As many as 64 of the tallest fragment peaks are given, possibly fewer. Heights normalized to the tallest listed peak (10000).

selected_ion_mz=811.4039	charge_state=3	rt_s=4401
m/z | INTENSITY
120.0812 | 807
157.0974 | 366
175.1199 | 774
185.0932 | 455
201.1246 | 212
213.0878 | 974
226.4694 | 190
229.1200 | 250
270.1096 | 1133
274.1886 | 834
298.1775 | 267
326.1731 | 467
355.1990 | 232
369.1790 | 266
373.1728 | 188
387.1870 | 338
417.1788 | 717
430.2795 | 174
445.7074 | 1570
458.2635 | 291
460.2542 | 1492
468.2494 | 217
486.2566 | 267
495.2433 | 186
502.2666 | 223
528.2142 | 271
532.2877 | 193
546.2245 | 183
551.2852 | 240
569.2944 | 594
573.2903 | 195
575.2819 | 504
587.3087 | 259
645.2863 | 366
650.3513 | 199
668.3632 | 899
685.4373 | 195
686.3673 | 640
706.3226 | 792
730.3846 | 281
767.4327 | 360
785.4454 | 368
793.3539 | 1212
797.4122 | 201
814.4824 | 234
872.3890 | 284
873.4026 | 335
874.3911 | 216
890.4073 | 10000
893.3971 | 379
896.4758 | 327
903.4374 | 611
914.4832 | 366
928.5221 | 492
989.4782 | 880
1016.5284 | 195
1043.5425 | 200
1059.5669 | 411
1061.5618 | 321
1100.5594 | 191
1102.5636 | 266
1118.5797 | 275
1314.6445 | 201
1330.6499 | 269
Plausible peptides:
  LGSEVTVVEFGPDIVPSMDGEVR (prob. 90%)
Mods: none; Monoisotopic mass: 2431.1941 Da; Precursor error: -1.7 ppm; Backbone bonds with an ion: 16 of 22; Residues whose order the peaks leave open: L1-E4, P12-D13, G20-E21
Peak annotations: 890.4073 y8; 445.7074 y8 2+; 460.2542 y4; 793.3539 y7; 270.1096 internal GPD; 213.0878 internal PD; 668.3632 b7-H2O; 989.4782 y9; 274.1886 y2; 120.0812 Imm-F; 706.3226 y6; 175.1199 y1; 417.1788 internal FGPD; 569.2944 b6-H2O; 575.2819 y5; 326.1731 internal PDI; 185.0932 internal PS; 785.4454 b8; 157.0974 internal PS-CO; 914.4832 b9; 767.4327 b8-H2O; 387.1870 b4; 896.4758 b9-H2O; 1061.5618 b10; 458.2635 a5; 1118.5797 b11; 1330.6499 b13; 486.2566 b5; 369.1790 b4-H2O; 1102.5636 y10; 587.3087 b6; 229.1200 internal EV; 468.2494 b5-H2O; 201.1246 internal VT; 1314.6445 y12; 1043.5425 b10-H2O; 1100.5594 b11-H2O; 373.1728 internal GSEV; 495.2433 y9 2+

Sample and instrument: The digesting enzyme was trypsin. Fragmented using HCD.